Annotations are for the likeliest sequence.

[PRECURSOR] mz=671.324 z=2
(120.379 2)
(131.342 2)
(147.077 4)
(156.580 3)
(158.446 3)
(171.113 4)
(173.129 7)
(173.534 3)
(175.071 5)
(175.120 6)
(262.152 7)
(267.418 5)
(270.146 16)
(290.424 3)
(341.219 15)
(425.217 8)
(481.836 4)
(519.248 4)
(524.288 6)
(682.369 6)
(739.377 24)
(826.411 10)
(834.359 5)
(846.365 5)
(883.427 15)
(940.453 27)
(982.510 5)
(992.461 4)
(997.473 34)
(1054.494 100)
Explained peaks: y1 +R at 175.120, y2 +S at 262.152, y3 +Y at 425.217, y4 +V at 524.288, y7 +GGT at 739.377, y8 +S at 826.411, y9 +G at 883.427, y10 +G at 940.453, y11 +G at 997.473, y12 +G at 1054.494, b2 +SS at 175.071, b3-H2O at 270.146, a2 at 147.077, IG internal at 171.113
Suggested sequence: SSIGGGGSGGTVYSR 99%
Modifications: none
Elemental formula: C54H88N18O22
Theoretical neutral mass: 1340.6321 Da
Explained intensity: 78%

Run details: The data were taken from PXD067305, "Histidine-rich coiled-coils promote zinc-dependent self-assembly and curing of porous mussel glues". The sample was obtained from Mytilus edulis. Enzyme used for proteolysis: trypsin. Spectra from Orbitrap Fusion.